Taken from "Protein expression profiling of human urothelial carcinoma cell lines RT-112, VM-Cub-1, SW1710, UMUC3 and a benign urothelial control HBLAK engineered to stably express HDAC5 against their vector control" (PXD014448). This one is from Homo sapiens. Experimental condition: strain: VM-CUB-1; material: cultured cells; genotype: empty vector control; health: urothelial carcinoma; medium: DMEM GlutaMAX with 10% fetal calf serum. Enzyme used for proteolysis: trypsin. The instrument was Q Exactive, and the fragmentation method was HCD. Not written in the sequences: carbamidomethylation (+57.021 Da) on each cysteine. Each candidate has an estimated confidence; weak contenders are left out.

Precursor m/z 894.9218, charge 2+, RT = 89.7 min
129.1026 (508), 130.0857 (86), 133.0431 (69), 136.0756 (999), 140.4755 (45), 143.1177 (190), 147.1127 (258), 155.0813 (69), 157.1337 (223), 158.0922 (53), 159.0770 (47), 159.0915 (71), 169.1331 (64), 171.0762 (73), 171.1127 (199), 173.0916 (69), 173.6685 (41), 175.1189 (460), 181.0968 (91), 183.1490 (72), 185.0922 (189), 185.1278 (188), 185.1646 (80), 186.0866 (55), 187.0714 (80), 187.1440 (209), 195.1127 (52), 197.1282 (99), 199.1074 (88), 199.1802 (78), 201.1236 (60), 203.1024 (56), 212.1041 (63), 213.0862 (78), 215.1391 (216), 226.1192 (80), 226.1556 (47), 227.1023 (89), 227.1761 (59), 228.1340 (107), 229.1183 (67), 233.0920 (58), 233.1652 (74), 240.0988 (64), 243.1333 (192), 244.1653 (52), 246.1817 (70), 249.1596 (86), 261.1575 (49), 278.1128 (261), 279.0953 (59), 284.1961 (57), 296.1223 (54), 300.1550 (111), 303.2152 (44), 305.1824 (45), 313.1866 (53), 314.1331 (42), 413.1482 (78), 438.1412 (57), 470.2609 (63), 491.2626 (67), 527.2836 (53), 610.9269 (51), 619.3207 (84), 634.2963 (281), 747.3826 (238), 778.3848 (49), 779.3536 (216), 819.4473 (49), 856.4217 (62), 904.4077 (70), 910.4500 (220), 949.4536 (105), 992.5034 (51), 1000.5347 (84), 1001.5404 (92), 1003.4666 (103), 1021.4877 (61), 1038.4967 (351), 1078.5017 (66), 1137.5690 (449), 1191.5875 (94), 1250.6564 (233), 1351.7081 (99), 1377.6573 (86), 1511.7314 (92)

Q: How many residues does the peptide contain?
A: Length: 14 residues.

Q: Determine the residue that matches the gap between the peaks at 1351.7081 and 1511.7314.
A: The peaks are 160.0233 apart, matching cysteine (C) with carbamidomethylation with residue mass 160.0306.

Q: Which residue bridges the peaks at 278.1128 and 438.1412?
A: gap=160.0284; residue=cysteine (C) with carbamidomethylation; residue mass=160.0306

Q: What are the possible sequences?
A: YNCTIVQYIGELCR (confident, 99%)

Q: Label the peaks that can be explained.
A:
  175.1189 y1+
  634.2963 y5+
  747.3826 y6+
  910.4500 y7+
  1038.4967 y8+
  1137.5690 y9+
  1250.6564 y10+
  1351.7081 y11+
  1511.7314 y12+
  278.1128 b2+
  438.1412 b3+
  158.0922 y1-NH3+
  1021.4877 y8-NH3+
  300.1550 internal IGE
  133.0431 C(cam) immonium
  136.0756 Y immonium

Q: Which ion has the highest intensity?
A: It is Y immonium at m/z 136.0756: the immonium ion of tyrosine.

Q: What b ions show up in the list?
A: b2 and b3.